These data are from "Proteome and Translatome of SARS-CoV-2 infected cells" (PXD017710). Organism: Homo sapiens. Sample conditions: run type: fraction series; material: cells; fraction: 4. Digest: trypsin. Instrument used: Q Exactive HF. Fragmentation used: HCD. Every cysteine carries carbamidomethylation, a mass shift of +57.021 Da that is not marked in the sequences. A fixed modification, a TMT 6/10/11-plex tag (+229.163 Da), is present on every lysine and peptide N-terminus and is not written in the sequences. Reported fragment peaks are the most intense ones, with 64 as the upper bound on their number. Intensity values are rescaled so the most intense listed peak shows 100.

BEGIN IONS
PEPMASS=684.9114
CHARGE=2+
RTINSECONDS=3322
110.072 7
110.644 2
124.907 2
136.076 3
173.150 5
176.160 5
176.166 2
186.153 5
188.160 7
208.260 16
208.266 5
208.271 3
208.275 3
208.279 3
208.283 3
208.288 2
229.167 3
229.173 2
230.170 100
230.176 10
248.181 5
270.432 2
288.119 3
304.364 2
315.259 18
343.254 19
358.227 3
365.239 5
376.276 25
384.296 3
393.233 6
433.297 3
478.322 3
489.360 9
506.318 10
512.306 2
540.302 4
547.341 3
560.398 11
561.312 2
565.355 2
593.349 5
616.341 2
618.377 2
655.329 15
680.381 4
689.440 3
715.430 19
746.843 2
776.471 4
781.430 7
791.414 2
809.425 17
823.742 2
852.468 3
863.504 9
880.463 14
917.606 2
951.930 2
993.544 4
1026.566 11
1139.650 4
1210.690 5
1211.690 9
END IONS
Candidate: IYSSEAIK
Estimated probability: 0.99
Modifications: only the fixed ones
Elemental formula: C57[13C]8H107N11[15N]2O18
Calculated mass: 1367.8066 Da
Bonds covered: 7 of 7
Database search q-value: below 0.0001
Neutral mass: 1367.808 Da
Peak annotations: 230.17 -> tag ion; 376.28 -> y1; 343.25 -> b1; 315.26 -> a1; 809.43 -> b5; 880.46 -> b6; 1026.57 -> y7; 560.40 -> y3; 506.32 -> b2; 863.50 -> y6; 489.36 -> y2; 781.43 -> a5; 593.35 -> b3; 993.54 -> b7; 680.38 -> b4; 776.47 -> y5; 136.08 -> imm Y; 288.12 -> SEA internal; 689.44 -> y4; 852.47 -> a6; 478.32 -> a2; 565.36 -> a3; 791.41 -> b5-H2O
Probably co-isolated: YFDPANGK, 2+, precursor 685.38. Ions: 433.30 -> y2; 540.30 -> b2; 547.34 -> y3; 618.38 -> y4; 655.33 -> b3; 715.43 -> y5